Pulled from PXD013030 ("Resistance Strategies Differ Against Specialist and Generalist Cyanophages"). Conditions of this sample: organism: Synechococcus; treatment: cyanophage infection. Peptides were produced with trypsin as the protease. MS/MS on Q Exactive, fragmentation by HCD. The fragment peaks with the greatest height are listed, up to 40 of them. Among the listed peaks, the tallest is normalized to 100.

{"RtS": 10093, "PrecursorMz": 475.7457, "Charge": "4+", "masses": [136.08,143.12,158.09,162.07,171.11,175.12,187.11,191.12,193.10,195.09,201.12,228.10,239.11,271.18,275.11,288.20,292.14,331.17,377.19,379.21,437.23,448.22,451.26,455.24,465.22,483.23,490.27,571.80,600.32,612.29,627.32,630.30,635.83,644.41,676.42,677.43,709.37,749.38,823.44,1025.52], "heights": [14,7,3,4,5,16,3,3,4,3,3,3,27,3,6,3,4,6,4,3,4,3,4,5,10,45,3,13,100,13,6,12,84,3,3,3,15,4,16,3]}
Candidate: HTPFFAGYRPQFYIR 0.99
Modified residues: none
Elemental formula: C93H126N24O20
Monoisotopic mass: 1898.9580 Da
Error: -2.3 ppm
Precursor neutral mass: 1898.954 Da
Interpreted peaks: Y immonium 136.08 | y1-NH3 158.09 | y1 175.12 | b2 239.11 | y2-NH3 271.18 | y2 288.20 | internal GYR 377.19 | internal AGYR 448.22 | y3 451.26 | b4-H2O 465.22 | b4 483.23 | y7++ 490.27 | y8++ 571.80 | y9++ 600.32 | b5-H2O 612.29 | y10-NH3++ 627.32 | b5 630.30 | y10++ 635.83 | y11++ 709.37 | y6 823.44